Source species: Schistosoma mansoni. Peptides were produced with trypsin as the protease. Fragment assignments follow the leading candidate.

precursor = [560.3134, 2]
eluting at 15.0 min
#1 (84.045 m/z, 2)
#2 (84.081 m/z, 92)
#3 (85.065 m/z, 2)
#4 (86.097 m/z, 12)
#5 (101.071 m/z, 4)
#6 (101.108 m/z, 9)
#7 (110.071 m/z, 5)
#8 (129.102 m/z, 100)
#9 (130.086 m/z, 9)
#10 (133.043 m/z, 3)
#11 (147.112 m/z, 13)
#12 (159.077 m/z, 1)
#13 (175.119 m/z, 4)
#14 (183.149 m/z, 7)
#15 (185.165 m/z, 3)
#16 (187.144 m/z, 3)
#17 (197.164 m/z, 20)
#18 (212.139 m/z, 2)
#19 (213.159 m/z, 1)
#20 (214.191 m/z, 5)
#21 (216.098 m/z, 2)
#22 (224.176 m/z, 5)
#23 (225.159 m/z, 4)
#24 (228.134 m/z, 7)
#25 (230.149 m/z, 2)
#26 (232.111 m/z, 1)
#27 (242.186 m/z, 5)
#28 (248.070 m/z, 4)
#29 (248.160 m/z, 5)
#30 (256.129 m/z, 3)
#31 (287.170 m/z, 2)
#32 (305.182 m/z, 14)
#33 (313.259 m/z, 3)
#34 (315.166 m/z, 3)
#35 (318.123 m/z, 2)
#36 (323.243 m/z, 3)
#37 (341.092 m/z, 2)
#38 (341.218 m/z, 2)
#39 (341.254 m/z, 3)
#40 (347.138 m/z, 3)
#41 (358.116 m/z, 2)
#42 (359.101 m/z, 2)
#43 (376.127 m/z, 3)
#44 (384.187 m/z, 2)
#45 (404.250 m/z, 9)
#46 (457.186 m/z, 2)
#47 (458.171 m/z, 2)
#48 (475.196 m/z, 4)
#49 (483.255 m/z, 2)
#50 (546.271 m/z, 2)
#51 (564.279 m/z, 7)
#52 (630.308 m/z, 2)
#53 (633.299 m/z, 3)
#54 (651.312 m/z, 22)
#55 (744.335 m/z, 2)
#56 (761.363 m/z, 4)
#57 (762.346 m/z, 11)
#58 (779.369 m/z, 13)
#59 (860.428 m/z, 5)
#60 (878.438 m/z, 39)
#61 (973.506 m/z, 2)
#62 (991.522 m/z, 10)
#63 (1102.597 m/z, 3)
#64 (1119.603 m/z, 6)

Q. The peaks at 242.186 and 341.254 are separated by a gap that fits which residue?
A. The distance between the peaks is 99.068, which fits the residue mass of valine (V), 99.068.

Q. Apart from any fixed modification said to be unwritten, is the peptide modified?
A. Yes. Modification entry: carbamidomethylation on C6.

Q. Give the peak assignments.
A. 147.11: y1, 248.16: y2, 305.18: y3, 404.25: y4, 564.28: y5, 651.31: y6, 779.37: y7, 878.44: y8, 991.52: y9, 242.19: b2, 341.25: b3, 973.51: b9, 129.10: y1-H2O, 130.09: y1-NH3, 230.15: y2-H2O, 287.17: y3-H2O, 546.27: y5-H2O, 633.30: y6-H2O, 761.36: y7-H2O, 762.35: y7-NH3, 860.43: y8-H2O, 224.18: b2-H2O, 225.16: b2-NH3, 323.24: b3-H2O, 101.11: a1, 214.19: a2, 313.26: a3, 159.08: internal GT, 185.17: internal IV-CO, 213.16: internal IV, 216.10: internal QS, 228.13: internal VQ, 248.07: internal SC(cam), 315.17: internal VQS, 341.22: internal IVQ, 347.14: internal SC(cam)V, 358.12: internal QSC(cam)-H2O, 376.13: internal QSC(cam), 475.20: internal VQSC(cam), 84.05: immonium Q-NH3, 84.08: immonium K-NH3, 86.10: immonium L/I, 101.07: immonium Q, 133.04: immonium C(cam)

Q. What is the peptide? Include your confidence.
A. KIVQSC(cam)VGTK - 0.99

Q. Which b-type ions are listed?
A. b2, b3 and b9.